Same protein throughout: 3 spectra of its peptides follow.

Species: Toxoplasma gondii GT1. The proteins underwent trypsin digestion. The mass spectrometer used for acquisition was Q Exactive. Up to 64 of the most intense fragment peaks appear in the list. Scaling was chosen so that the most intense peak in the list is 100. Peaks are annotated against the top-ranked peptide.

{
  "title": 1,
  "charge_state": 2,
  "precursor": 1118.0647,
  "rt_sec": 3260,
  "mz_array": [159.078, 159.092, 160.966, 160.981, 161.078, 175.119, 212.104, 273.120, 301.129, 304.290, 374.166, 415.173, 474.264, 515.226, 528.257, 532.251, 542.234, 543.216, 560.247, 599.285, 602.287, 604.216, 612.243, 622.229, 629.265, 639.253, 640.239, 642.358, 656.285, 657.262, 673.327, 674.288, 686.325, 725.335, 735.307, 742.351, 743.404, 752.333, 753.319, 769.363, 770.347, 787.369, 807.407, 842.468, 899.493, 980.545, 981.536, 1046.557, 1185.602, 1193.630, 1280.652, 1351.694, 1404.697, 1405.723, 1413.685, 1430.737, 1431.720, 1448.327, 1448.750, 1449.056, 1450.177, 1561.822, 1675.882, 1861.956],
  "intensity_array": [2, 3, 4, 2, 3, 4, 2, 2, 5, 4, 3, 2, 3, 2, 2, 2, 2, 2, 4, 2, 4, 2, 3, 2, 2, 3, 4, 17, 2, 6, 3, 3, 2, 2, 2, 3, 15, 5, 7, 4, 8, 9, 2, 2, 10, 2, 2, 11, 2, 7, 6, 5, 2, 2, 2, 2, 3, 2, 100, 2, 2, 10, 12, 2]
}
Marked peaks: y1 +R (175.119); y4 +GLE (474.264); y6 +PA (642.358); y7 +T (743.404); y8 +V (842.468); y9 +G (899.493); y10 +F (1046.557); y11 +F (1193.630); y12 +S (1280.652); y13 +A (1351.694); y14 +P (1448.750); y15 +L (1561.822); y16 +N (1675.882); y17 +W (1861.956); b4 (374.166); b5 +W (560.247); b6 +N (674.288); b7 +L (787.369); y14-H2O (1430.737); y14-NH3 (1431.720); b5-H2O (542.234); b5-NH3 (543.216); b6-H2O (656.285); b6-NH3 (657.262); b7-H2O (769.363); b7-NH3 (770.347); a5 (532.251); int SA (159.078); int SAN (273.120); int NW (301.129); int NWN (415.173); int NWNL (528.257); immonium W (159.092)
Candidate: TSANWNLPASFFGVTPAGLER
Confidence: high, 99%

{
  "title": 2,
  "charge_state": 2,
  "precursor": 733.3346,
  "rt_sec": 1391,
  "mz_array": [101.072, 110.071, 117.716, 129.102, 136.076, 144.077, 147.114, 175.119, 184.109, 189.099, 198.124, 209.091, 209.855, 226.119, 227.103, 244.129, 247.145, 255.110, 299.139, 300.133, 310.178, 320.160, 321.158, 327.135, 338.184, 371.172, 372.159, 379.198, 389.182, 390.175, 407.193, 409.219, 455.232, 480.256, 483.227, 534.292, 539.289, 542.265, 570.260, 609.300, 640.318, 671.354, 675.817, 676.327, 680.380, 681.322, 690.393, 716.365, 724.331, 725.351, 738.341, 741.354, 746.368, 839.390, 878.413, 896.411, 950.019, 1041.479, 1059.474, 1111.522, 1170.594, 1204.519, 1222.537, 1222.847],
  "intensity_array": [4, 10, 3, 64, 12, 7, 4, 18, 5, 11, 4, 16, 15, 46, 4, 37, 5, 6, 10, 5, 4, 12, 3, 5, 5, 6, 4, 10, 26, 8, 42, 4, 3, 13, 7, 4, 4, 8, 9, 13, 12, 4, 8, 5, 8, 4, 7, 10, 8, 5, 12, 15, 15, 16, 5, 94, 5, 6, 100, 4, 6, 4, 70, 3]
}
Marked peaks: y1 +R (175.119); y2 +Y (338.184); y3 +A (409.219); y4 +A (480.256); y5 +E (609.300); y6 +E (738.341); y7 +T (839.390); y8 +G (896.411); y9 +Y (1059.474); y10 +Y (1222.537); y11 2+ +K (675.817); b2 +DK (244.129); b3 +Y (407.193); b4 +Y (570.260); y2-NH3 (321.158); y10-H2O (1204.519); b2-H2O (226.119); b2-NH3 (227.103); b3-H2O (389.182); a3 (379.198); a4 (542.265); p-H2O 2+ (724.331); int YY-CO (299.139); int YY (327.135); int KYY (455.232); immonium Y (136.076)
Candidate: DKYYGTEEAAYR
Confidence: high, 99%

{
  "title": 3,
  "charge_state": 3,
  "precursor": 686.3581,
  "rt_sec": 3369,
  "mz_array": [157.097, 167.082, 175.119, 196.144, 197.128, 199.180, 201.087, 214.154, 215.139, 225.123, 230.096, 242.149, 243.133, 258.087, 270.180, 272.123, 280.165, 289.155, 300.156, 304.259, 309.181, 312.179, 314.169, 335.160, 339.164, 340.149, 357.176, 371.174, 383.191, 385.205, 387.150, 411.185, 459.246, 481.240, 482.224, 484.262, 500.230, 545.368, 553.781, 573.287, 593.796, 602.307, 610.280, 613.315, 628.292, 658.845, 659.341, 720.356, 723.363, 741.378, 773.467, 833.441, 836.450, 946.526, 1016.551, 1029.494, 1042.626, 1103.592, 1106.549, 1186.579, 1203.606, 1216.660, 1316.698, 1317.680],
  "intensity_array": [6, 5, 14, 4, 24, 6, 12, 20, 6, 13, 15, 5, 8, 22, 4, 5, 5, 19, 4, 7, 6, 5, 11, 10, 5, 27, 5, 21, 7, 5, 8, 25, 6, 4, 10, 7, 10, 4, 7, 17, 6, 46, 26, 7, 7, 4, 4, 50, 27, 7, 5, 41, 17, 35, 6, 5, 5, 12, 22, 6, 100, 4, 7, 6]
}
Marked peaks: y1 +R (175.119); y2 +H (312.179); y3 +F (459.246); y4 +N (573.287); y5 +F (720.356); y6 +I (833.441); y7 +L (946.526); y8 +C[Carbamidomethyl] (1106.549); y8 2+ (553.781); y9 +P (1203.606); y9 2+ (602.307); y10 +L (1316.698); y10 2+ (658.845); b2 +QL (242.149); b3 +D (357.176); b6 +AAE (628.292); b7 +L (741.378); y9-NH3 (1186.579); y9-NH3 2+ (593.796); b2-NH3 (225.123); b3-H2O (339.164); b3-NH3 (340.149); b4-NH3 (411.185); b5-H2O (481.240); b5-NH3 (482.224); b6-H2O (610.280); b7-H2O (723.363); b8-H2O (836.450); a2 (214.154); int AE (201.087); int EL-CO (215.139); int EL (243.133); int AAE (272.123); int LDA (300.156); int AEL (314.169); int LPC[Carbamidomethyl] (371.174); int AAEL (385.205); int DAAE (387.150); int LLPC[Carbamidomethyl] (484.262)
Candidate: QLDAAELLPC[Carbamidomethyl]LIFNFHR
Confidence: high, 99%

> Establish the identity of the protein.
DEAD/DEAH box helicase domain-containing protein (TGGT1_294350, A0A125YTI5).